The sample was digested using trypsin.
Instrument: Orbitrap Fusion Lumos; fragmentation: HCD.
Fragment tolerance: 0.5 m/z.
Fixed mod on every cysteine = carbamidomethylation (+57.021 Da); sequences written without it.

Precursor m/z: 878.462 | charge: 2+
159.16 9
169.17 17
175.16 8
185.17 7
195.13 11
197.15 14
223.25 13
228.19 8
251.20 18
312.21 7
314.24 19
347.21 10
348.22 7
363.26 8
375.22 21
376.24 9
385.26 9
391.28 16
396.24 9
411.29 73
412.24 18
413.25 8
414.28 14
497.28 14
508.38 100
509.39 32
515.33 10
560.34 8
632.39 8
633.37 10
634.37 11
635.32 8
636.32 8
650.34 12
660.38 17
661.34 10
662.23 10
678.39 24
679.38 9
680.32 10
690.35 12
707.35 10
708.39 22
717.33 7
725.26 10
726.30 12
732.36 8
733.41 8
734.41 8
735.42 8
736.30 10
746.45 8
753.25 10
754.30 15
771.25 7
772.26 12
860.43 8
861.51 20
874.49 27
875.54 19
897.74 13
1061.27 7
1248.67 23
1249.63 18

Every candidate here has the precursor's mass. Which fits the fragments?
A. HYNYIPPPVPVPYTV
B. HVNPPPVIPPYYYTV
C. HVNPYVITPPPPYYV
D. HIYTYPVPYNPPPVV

Best fit: D
Matched b and y ions stand at 0 for A, 1 for B, 2 for C and 9 for D.

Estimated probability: 99%
Matched peaks:
y5 508.38
y4 411.29
y5 isotope 509.39
b7 874.49
b5 678.39
b10 1248.67
y3 314.24
b7 isotope 875.54
b10 isotope 1249.63
y4 isotope 412.24
b2 251.20
b5-18 660.38
b4-18 497.28
b3 414.28
a2 223.25
a5 650.34
b4 515.33
b5 isotope 679.38
b3-18 396.24